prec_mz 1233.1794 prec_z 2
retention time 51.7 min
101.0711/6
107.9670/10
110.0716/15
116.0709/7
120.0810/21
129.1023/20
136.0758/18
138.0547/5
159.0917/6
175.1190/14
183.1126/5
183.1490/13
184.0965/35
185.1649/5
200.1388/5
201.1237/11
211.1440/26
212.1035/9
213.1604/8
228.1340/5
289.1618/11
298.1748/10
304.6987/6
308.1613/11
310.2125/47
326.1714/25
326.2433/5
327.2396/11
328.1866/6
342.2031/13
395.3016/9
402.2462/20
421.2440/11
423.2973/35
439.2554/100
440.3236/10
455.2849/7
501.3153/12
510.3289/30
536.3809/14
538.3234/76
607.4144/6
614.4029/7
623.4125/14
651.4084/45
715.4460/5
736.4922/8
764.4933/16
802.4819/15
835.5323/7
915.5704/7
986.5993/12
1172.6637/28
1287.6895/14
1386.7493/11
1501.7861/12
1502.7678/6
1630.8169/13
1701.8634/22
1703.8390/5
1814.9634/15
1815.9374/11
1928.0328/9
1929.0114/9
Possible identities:
1. K(succ)PLVIIAEDVDGEALSTLVLNR (prob. 0.99)
Modified residues: succinylation on K1; Molecular formula: C109H185N27O37; Calculated monoisotopic mass: 2464.3425 Da; Precursor error: +0.7 ppm; Share of listed intensity explained: 75%; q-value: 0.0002; Organism: Mus musculus; Measured neutral mass: 2464.344 Da; Order not fixed by the main ion series: K1-P2, G12-E13
Assigned peaks:
y(1) 175.1190
y(2) 289.1618
y(3) 402.2462
y(4) 501.3153
y(5) 614.4029
y(6) 715.4460
y(7) 802.4819
y(8) 915.5704
y(9) 986.5993
y(11) 1172.6637
y(12) 1287.6895
y(13) 1386.7493
y(14) 1501.7861
y(15) 1630.8169
y(16) 1701.8634
y(17) 1814.9634
y(18) 1928.0328
b(2) 326.1714
b(3) 439.2554
b(4) 538.3234
b(5) 651.4084
b(6) 764.4933
b(7) 835.5323
b(2)-H2O 308.1613
b(3)-H2O 421.2440
a(1) 201.1237
a(2) 298.1748
a(4) 510.3289
a(5) 623.4125
a(6) 736.4922
int(PL-CO) 183.1490
int(LV-CO) 185.1649
int(LN-CO) 200.1388
int(PL) 211.1440
int(LV) 213.1604
int(LN) 228.1340
int(PLV) 310.2125
int(LVI) 326.2433
int(PLVI) 423.2973
int(PLVII) 536.3809
int(PLVIIA) 607.4144

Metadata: This sample is of Mus musculus origin. The study asks how lysine succinylation of brain proteins changes after intracerebral hemorrhage in mice. Hemorrhage was induced by collagenase injection into the left striatum, with saline-injected sham controls. Brain tissue was taken 3 days later for label-free quantitative succinylproteomics, with three biological replicates per group. Sample details: strain: C57BL/6; material: brain tissue; treatment: sham (saline injection); time: 3 days after surgery; extract: succinyllysine-enriched peptides. Digested with trypsin. The instrument was Q Exactive HF, and the fragmentation method was HCD.